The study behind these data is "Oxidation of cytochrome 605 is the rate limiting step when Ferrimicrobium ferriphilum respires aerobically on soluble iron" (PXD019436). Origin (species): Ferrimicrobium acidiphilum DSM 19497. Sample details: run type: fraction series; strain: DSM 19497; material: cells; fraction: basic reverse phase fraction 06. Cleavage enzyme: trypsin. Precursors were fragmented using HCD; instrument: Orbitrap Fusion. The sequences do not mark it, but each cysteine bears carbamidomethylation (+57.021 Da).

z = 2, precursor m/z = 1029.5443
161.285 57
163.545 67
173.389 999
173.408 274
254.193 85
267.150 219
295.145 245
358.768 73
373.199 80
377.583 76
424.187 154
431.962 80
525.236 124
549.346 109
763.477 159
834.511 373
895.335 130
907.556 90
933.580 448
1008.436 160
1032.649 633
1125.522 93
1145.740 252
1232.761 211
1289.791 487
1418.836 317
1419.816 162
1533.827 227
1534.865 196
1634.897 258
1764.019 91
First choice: FFETDEGSIVVATLFALAK, 0.99
Molecular formula: C97H148N20O29 | Calculated mass: 2057.0721 Da | Precursor error: +0.9 ppm | Protein match: Pyruvate dehydrogenase E1 component (aceE, A0A0D8FY29) | Species: Ferrimicrobium acidiphilum | Order not shown by the fragments: T13-L14, F15-K19
Explained peaks: 267.150 a2, 295.145 b2, 424.187 b3, 525.236 b4, 549.346 y5, 763.477 y7, 834.511 y8, 895.335 b8-H2O, 933.580 y9, 1008.436 b9-H2O, 1032.649 y10, 1125.522 b10, 1145.740 y11, 1232.761 y12, 1289.791 y13, 1418.836 y14, 1533.827 y15, 1634.897 y16